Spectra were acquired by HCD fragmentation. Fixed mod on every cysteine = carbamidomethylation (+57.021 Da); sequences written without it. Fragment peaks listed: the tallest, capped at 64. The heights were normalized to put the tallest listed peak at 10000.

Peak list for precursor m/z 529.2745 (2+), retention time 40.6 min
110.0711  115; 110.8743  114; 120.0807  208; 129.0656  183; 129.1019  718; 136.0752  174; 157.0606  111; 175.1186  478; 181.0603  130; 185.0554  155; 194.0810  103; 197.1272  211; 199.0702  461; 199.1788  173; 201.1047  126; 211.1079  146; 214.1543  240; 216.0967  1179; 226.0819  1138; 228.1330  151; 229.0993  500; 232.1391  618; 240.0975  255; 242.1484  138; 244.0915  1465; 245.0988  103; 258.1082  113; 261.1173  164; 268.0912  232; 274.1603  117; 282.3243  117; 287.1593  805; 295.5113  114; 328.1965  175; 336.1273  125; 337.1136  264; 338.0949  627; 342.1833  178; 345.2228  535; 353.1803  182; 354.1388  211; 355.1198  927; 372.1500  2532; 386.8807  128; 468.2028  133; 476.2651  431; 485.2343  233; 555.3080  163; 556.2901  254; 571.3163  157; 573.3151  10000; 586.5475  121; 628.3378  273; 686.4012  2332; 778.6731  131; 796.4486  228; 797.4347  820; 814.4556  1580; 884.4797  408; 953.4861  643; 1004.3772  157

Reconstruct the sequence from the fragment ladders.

Precursor m/z = 529.2745, charge = 2+, neutral mass = 1056.534 Da.

y series, reading in from the C-terminus, initial value water plus a proton (19.018):
y1 175.1186: +156.1008 = R
y2 232.1391: +57.0205 = G
y3 345.2228: +113.0837 = L/I
y4 476.2651: +131.0423 = M
y5 573.3151: +97.0500 = P
y6 686.4012: +113.0861 = L/I
y7 814.4556: +128.0544 = Q
From the last y ion to the intact peptide (MH+): 243.09 = a mass that would fit D + Q, or E + N, or G + W

Starting from a proton (1.007), the b series reads from the N-terminus:
b2 244.0915: +243.0842 = a mass that would fit D + Q, or E + N, or G + W
b3 372.1500: +128.0585 = Q
b4 485.2343: +113.0843 = L/I

The steps fix [gap 243.0842]QLPMLGR, where a mass stands for residues that they leave open. Read L as L or I.

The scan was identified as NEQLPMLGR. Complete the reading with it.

- NE: calculated 243.086, observed 243.0842
Its calculated mass is 1056.539 Da, and the precursor gives 1056.534.

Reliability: 0.99
Peak labels: 175.1186 y1 | 201.1047 int PM-CO | 214.1543 int QL-CO | 216.0967 a2 | 226.0819 b2-H2O | 229.0993 int PM | 232.1391 y2 | 240.0975 int EQ-H2O | 242.1484 int QL | 244.0915 b2 | 258.1082 int EQ | 287.1593 y5 2+ | 328.1965 y3-NH3 | 342.1833 int LPM | 345.2228 y3 | 354.1388 b3-H2O | 355.1198 b3-NH3 | 372.1500 b3 | 468.2028 b4-NH3 | 476.2651 y4 | 485.2343 b4 | 556.2901 y5-NH3 | 573.3151 y5 | 686.4012 y6 | 797.4347 y7-NH3 | 814.4556 y7